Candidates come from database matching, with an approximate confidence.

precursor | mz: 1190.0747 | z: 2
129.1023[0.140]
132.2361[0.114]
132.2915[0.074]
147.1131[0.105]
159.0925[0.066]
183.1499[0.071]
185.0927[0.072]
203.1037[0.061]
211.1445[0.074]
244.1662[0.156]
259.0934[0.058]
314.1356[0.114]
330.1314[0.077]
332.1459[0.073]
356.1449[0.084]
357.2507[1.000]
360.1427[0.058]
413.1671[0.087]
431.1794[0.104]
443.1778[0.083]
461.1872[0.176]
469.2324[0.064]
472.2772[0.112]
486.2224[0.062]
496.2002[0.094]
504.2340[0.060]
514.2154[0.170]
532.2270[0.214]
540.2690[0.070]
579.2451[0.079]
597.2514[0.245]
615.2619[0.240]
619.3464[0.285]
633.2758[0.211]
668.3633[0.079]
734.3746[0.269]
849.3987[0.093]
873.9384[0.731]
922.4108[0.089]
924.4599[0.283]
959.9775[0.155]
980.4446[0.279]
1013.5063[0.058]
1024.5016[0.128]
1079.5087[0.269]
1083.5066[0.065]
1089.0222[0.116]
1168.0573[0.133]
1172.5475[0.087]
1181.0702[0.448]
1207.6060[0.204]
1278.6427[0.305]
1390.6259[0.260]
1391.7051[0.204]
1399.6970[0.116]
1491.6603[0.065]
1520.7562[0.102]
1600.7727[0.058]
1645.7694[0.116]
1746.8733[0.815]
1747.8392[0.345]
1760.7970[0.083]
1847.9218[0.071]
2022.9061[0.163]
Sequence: TTEEATPEEIAKVMDDFDPLK (almost certain)
Modified residues: none
Monoisotopic mass: 2378.1199 Da
Share of listed intensity explained: 79%
Cleavages seen: 16 of 20
Protein match: Aspartate-semialdehyde dehydrogenase (asd, Q6LXG0)
Precursor neutral mass: 2378.135 Da
Residues whose order the peaks leave open: P7-E8, E9-I10, P19-L20
Peak identities: 357.2507 = y3 | 1746.8733 = y15 | 873.9384 = y15^2+ | 1181.0702 = p-H2O^2+ | 1278.6427 = y11 | 619.3464 = y5 | 924.4599 = y16^2+ | 980.4446 = y8 | 734.3746 = y6 | 1079.5087 = y9 | 615.2619 = b6-H2O | 532.2270 = b5 | 633.2758 = b6 | 1207.6060 = y10 | 461.1872 = b4 | 514.2154 = b5-H2O | 2022.9061 = b18 | 959.9775 = y17^2+ | 129.1023 = y1-H2O | 1024.5016 = y18^2+ | 1089.0222 = y19^2+ | 1645.7694 = b15 | 1399.6970 = b13 | 314.1356 = b3-H2O | 472.2772 = y4 | 147.1131 = y1 | 431.1794 = int(TEEA) | 1520.7562 = y13 | 849.3987 = y7 | 1172.5475 = b11 | 356.1449 = int(PEE) | 443.1778 = b4-H2O | 1760.7970 = b16 | 668.3633 = int(PEEIAK) | 330.1314 = int(EEA) | 211.1445 = int(PL) | 332.1459 = b3 | 185.0927 = b2-H2O | 1847.9218 = y16 | 183.1499 = int(PL-CO) | 540.2690 = int(PEEIA) | 469.2324 = int(PEEI) | 203.1037 = b2 | 504.2340 = a5 | 360.1427 = int(TEE) | 259.0934 = int(EE)

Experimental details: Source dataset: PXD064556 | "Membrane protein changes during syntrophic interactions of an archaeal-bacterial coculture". The study's record names Nitratidesulfovibrio vulgaris str. Hildenborough and Methanococcus maripaludis S2. Sample conditions: treatment: monoculture; material: whole cells; medium: CCMA medium, anaerobic, 37 °C; time: stationary phase. The proteins underwent trypsin digestion. The instrument was Orbitrap Exploris 480, and the fragmentation method was HCD.